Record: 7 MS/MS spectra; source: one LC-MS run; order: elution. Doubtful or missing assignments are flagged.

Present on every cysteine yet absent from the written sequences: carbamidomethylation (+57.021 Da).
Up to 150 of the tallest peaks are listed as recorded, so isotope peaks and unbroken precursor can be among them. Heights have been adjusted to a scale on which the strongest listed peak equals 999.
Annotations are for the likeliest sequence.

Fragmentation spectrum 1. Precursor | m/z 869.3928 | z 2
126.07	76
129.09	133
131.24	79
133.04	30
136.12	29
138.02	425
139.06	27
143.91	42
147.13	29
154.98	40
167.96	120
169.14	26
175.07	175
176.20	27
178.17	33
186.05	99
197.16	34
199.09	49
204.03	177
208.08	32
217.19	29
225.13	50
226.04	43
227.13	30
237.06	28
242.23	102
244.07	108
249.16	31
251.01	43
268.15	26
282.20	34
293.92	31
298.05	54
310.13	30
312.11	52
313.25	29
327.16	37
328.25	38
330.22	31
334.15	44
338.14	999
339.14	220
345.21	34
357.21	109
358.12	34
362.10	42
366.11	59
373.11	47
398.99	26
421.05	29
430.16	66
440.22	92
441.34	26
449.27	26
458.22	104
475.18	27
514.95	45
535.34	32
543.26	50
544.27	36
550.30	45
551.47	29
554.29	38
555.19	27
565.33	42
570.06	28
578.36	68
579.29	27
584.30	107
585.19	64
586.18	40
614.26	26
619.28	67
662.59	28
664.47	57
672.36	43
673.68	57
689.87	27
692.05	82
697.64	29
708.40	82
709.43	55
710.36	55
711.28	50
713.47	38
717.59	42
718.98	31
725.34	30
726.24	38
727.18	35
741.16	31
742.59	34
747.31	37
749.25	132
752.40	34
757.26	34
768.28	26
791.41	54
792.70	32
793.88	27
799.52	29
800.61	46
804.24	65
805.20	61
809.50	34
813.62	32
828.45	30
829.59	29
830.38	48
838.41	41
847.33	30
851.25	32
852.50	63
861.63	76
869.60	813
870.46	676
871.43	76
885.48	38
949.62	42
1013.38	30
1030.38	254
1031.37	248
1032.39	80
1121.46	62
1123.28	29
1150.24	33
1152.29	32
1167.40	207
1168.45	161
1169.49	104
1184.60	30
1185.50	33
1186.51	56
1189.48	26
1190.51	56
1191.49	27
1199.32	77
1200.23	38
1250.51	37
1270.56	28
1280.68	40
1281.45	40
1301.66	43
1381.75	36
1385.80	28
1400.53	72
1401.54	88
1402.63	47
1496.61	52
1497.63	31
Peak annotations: 136.12 [Imm-Y] | 175.07 [y1] | 225.13 [b2-NH3] | 242.23 [b2] | 338.14 [y2] | 357.21 [b3] | 358.12 [b3 iso1] | 440.22 [b4-H2O] | 458.22 [b4] | 584.30 [y9++] | 708.40 [b6] | 710.36 [y6] | 749.25 [y12++] | 1013.38 [y8-NH3] | 1030.38 [y8] | 1167.40 [y9] | 1168.45 [y9 iso1] | 1184.60 [b10] | 1400.53 [b12] | 1496.61 [y12] | 1497.63 [y12 iso1]
First choice: IQN[Deamidated]TLHCCGVTDYR 0.98
Precursor error: +5.8 ppm
Neutral mass: 1736.771 Da
Order not fixed by the main ion series: I1-Q2, G9-V10, T11-D12

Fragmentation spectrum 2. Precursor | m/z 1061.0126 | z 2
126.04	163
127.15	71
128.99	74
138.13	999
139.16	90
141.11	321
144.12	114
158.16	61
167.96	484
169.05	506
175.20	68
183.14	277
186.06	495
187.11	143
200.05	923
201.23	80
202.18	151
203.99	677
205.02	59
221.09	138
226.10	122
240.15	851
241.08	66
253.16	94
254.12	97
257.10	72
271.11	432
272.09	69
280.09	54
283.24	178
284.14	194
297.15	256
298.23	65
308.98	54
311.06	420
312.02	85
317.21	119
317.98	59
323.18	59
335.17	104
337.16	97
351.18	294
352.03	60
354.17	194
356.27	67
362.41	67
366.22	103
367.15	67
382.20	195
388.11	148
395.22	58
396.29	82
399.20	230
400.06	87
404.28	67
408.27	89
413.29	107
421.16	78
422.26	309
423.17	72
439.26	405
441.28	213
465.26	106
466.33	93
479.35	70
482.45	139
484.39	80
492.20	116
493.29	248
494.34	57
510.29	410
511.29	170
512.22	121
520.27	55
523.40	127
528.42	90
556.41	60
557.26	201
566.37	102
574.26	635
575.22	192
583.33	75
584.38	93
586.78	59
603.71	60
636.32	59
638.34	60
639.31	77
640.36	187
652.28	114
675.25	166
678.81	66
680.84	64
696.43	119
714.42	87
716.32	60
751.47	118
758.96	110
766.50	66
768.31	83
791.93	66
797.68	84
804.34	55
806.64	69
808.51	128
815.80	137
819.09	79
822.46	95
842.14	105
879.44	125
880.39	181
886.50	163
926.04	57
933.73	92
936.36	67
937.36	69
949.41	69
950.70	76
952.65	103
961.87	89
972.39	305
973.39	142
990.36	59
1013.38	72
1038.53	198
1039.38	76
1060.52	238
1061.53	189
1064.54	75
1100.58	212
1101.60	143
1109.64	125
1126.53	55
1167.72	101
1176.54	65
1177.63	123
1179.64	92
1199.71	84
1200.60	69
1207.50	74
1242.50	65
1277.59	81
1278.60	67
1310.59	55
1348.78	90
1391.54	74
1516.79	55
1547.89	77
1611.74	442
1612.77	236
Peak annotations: 183.14 [b2-NH3] | 200.05 [b2] | 221.09 [y2] | 253.16 [b3-H2O] | 254.12 [b3-NH3] | 271.11 [b3] | 335.17 [y3] | 351.18 [b4-NH3] | 352.03 [b4-NH3 iso1] | 388.11 [y4-H2O] | 421.16 [b5-H2O] | 422.26 [b5-NH3] | 423.17 [b5-NH3 iso1] | 439.26 [b5] | 492.20 [b6-H2O] | 493.29 [b6-NH3] | 494.34 [b6-NH3 iso1] | 510.29 [b6] | 511.29 [b6 iso1] | 557.26 [y6-NH3] | 574.26 [y6] | 575.22 [y6 iso1] | 675.25 [y7] | 804.34 [y8] | 842.14 [y17++] | 926.04 [y19++] | 972.39 [y10] | 973.39 [y10 iso1] | 1100.58 [y11] | 1101.60 [y11 iso1] | 1199.71 [y12] | 1200.60 [y12 iso1] | 1310.59 [y13-H2O] | 1547.89 [b16] | 1611.74 [y16] | 1612.77 [y16 iso1]
First choice: AQAPAAPADEVKPAETPAANSD 0.99
Precursor error: +4.0 ppm
Source protein: Brain abundant membrane attached signal protein 1 (BASP1, A0A8D0PSH7)
Neutral mass: 2120.011 Da
Order not fixed by the main ion series: A1-Q2, P4-A5, P7-E10, P13-A14, P17-A19, S21-D22

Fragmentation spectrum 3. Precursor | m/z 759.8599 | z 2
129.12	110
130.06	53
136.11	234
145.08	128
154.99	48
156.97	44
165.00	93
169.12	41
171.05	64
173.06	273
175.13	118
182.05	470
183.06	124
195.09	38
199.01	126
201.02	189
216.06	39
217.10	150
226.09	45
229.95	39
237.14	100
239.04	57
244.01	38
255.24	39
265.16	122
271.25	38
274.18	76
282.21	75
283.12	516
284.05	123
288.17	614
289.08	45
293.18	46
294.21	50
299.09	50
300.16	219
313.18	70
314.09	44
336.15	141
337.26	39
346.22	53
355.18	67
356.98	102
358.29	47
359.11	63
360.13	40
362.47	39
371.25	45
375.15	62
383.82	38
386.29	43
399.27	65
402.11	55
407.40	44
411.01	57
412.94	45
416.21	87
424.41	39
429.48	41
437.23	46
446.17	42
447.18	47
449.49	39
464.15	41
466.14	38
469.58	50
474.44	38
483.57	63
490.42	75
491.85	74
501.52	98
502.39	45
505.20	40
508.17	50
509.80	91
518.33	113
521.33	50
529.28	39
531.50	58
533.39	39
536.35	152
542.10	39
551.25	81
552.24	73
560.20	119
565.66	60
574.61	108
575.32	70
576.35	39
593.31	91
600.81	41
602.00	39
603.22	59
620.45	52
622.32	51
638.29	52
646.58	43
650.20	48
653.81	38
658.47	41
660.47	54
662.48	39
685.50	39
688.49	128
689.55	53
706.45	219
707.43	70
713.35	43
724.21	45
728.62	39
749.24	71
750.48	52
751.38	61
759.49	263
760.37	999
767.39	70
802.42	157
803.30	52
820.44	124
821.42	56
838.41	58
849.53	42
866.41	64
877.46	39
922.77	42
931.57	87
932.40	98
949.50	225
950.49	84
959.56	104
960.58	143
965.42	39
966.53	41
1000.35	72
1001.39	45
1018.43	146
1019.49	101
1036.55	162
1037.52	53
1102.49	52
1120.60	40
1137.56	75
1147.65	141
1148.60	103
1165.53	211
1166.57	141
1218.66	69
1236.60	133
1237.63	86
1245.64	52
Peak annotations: 136.11 [Imm-Y] | 173.06 [a2] | 182.05 [y1] | 201.02 [b2] | 265.16 [y2-H2O] | 282.21 [b3-H2O] | 283.12 [y2] | 300.16 [b3] | 336.15 [y3-H2O] | 371.25 [a4] | 399.27 [b4] | 518.33 [b5-H2O] | 536.35 [b5] | 575.32 [b6-H2O] | 593.31 [b6] | 706.45 [b7] | 707.43 [b7 iso1] | 802.42 [b8-H2O] | 803.30 [b8-H2O iso1] | 820.44 [b8] | 821.42 [b8 iso1] | 931.57 [b9-H2O] | 949.50 [b9] | 950.49 [b9 iso1] | 965.42 [y9-H2O] | 1036.55 [b10] | 1037.52 [b10 iso1] | 1102.49 [y10-H2O] | 1120.60 [y10] | 1165.53 [b11] | 1166.57 [b11 iso1] | 1218.66 [b12-H2O] | 1236.60 [b12] | 1237.63 [b12 iso1]
First choice: EAVVHGLNESEATY 0.99
Precursor error: +3.6 ppm
Source protein: long-chain-fatty-acid--CoA ligase (ACSL4, A0A0B8RW50)
Neutral mass: 1517.705 Da
Order not fixed by the main ion series: E1-A2

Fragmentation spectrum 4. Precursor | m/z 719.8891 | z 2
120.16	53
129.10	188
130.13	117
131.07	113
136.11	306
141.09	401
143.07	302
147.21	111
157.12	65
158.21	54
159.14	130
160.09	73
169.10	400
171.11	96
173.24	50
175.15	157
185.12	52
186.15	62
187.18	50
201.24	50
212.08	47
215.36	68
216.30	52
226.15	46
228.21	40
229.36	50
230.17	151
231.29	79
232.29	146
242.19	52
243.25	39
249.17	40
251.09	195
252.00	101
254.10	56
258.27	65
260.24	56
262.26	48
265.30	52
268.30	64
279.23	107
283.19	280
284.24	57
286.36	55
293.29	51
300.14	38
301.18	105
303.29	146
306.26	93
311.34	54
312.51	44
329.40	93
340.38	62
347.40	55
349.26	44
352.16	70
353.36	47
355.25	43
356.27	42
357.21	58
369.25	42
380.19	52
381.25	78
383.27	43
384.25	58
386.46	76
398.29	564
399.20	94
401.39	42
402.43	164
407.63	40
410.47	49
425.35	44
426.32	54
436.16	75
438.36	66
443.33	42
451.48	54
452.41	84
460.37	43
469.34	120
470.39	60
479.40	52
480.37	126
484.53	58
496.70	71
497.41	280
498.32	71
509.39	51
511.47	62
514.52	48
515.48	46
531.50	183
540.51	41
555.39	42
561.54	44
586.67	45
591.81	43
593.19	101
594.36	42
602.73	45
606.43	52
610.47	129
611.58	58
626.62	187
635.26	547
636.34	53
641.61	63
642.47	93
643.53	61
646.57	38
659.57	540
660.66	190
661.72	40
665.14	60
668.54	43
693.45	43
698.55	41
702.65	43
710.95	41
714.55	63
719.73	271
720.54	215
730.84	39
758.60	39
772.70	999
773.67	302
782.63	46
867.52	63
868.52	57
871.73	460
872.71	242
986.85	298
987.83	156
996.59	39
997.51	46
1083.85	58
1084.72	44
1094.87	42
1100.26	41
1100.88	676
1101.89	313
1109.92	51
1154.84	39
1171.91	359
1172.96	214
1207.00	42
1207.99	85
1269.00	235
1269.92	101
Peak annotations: 303.29 [y2] | 402.43 [y3] | 514.52 [y4-NH3] | 531.50 [y4] | 635.26 [y11++] | 641.61 [y5-H2O] | 659.57 [y5] | 660.66 [y5 iso1] | 772.70 [y6] | 773.67 [y6 iso1] | 871.73 [y7] | 872.71 [y7 iso1] | 986.85 [y8] | 987.83 [y8 iso1] | 1083.85 [y9-NH3] | 1084.72 [y9-NH3 iso1] | 1100.88 [y9] | 1101.89 [y9 iso1] | 1154.84 [y10-NH3] | 1171.91 [y10] | 1172.96 [y10 iso1] | 1269.00 [y11] | 1269.92 [y11 iso1]
First choice: GIPANN[Deamidated]VIQEVQR 0.80; GIPAN[Deamidated]NVIQEVQR 0.10; GIPANNVIQ[Deamidated]EVQR 0.05
The site of the modification is ambiguous.
Neutral mass: 1437.764 Da

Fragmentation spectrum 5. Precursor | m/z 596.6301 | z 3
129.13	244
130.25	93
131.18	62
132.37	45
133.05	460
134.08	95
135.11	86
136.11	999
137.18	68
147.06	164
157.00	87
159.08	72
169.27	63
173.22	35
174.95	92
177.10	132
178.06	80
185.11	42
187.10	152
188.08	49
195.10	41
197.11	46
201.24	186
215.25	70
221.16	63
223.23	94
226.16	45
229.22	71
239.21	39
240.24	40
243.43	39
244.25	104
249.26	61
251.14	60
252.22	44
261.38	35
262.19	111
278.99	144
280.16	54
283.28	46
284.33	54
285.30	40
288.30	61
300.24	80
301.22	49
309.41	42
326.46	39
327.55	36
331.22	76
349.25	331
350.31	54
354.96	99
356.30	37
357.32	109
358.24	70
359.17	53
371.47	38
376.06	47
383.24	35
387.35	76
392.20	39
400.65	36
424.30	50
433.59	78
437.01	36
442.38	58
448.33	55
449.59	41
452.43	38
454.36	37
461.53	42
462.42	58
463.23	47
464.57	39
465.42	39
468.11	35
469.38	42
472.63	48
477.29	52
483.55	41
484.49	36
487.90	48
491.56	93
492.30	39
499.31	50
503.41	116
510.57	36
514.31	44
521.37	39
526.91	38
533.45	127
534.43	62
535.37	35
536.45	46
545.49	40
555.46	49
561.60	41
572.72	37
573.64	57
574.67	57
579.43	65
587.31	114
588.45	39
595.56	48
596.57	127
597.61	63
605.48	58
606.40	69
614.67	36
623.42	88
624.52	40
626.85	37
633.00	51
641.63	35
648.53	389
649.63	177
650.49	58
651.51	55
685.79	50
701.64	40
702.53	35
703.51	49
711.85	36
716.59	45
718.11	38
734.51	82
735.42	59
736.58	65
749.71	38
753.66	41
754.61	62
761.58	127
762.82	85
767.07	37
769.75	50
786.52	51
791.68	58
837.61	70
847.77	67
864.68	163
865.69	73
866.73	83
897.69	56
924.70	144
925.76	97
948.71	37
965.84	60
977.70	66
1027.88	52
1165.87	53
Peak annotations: 129.13 [y1-H2O] | 136.11 [Imm-Y] | 147.06 [y1] | 223.23 [a2] | 244.25 [y2-H2O] | 262.19 [y2] | 349.25 [y3] | 350.31 [y3 iso1] | 462.42 [y4] | 533.45 [y5] | 623.42 [b5] | 624.52 [b5 iso1] | 648.53 [y6] | 649.63 [y6 iso1] | 736.58 [b6] | 761.58 [y7] | 864.68 [b7] | 865.69 [b7 iso1] | 924.70 [y8] | 925.76 [y8 iso1]
First choice: YSDKELQYIDAISN[Deamidated]K 0.99
Precursor error: +3.3 ppm
Neutral mass: 1786.868 Da
Order not fixed by the main ion series: Y1-E5

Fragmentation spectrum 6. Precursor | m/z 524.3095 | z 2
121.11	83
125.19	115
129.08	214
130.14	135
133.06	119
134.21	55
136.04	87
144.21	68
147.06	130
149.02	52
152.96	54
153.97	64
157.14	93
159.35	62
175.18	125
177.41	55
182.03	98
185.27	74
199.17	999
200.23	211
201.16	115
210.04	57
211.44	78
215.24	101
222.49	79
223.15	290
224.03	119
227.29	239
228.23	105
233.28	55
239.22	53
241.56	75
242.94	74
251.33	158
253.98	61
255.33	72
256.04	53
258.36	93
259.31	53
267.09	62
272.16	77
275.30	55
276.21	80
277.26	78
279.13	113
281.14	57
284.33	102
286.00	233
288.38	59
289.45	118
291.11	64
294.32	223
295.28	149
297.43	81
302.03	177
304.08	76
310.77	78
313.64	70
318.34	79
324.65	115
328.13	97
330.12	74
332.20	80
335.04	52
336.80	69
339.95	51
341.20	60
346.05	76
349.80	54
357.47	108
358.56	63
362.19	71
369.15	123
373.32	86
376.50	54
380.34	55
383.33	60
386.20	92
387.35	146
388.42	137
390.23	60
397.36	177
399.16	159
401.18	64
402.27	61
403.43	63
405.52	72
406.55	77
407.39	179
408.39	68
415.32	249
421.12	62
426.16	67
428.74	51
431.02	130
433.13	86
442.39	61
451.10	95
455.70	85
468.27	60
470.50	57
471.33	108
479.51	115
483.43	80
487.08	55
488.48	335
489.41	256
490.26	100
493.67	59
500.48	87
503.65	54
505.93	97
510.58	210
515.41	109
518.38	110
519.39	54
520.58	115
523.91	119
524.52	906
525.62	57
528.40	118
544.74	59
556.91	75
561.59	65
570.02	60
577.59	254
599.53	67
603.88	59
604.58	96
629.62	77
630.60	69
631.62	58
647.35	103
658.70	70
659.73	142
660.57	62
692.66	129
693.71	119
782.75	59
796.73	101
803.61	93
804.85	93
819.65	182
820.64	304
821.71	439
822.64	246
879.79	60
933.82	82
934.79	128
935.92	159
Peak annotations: 199.17 [a2] | 227.29 [b2] | 289.45 [y5++] | 294.32 [y2] | 407.39 [y3] | 408.39 [y3 iso1] | 471.33 [b4] | 515.41 [parent-H2O++] | 520.58 [y4] | 528.40 [b5] | 577.59 [y5] | 692.66 [y6] | 821.71 [y7] | 822.64 [y7 iso1] | 934.79 [y8]
First choice: ILEN[Deamidated]GLLFK 0.98
Precursor error: +3.1 ppm
Neutral mass: 1046.604 Da
Order not fixed by the main ion series: F8-K9

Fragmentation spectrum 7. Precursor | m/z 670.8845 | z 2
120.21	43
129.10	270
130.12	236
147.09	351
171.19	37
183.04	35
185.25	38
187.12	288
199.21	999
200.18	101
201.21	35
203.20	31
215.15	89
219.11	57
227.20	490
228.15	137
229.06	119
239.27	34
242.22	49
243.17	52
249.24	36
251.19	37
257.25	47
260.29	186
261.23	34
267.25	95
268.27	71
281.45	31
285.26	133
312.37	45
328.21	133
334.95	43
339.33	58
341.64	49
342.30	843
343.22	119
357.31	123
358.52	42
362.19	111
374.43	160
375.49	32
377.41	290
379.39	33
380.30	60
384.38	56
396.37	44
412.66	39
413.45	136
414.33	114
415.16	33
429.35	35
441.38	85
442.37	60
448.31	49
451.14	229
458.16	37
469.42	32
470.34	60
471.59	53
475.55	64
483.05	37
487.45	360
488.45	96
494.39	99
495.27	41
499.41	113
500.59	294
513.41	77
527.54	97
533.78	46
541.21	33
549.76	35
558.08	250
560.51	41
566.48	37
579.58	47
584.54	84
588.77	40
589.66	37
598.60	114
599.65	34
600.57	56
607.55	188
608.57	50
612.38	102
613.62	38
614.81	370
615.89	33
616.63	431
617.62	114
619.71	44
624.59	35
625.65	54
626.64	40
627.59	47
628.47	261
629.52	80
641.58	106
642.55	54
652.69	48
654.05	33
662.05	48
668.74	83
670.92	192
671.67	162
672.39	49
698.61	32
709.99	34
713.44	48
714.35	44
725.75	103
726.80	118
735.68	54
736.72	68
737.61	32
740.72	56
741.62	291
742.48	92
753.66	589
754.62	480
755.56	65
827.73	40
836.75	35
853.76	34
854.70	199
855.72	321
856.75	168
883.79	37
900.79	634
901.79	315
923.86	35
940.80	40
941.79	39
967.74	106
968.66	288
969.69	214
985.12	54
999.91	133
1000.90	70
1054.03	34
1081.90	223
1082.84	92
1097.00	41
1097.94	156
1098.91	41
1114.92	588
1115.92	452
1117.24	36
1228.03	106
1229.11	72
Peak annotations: 120.21 [Imm-F] | 147.09 [y1] | 199.21 [a2] | 227.20 [b2] | 260.29 [y2] | 342.30 [b3] | 374.43 [y3] | 375.49 [y3 iso1] | 377.41 [y6++] | 413.45 [a4] | 441.38 [b4] | 451.14 [y7++] | 487.45 [y4] | 488.45 [y4 iso1] | 500.59 [y8++] | 558.08 [y9++] | 614.81 [y10++] | 616.63 [y5] | 617.62 [y5 iso1] | 725.75 [b6] | 735.68 [y6-H2O] | 753.66 [y6] | 854.70 [b7] | 900.79 [y7] | 901.79 [y7 iso1] | 967.74 [b8] | 999.91 [y8] | 1000.90 [y8 iso1] | 1081.90 [b9] | 1082.84 [b9 iso1] | 1114.92 [y9] | 1115.92 [y9 iso1] | 1228.03 [y10] | 1229.11 [y10 iso1]
First choice: ILN[Deamidated]VFHELNLK 0.99
Precursor error: +3.3 ppm
Neutral mass: 1339.754 Da
Order not fixed by the main ion series: none

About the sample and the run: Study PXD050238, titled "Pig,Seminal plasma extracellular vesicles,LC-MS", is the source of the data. Species: Sus scrofa domesticus. Extracellular vesicles isolated from seminal plasma by differential ultracentrifugation and 0.22 µm filtration; lysed in 8 M urea, reduced, alkylated, trypsin-digested by FASP; C18 nano-LC with 12-step separation on Orbitrap Fusion, data-dependent MS/MS. Digestion: trypsin. The instrument was Orbitrap Fusion, and the fragmentation method was HCD. The fragment scans are low resolution (about ±0.5 m/z).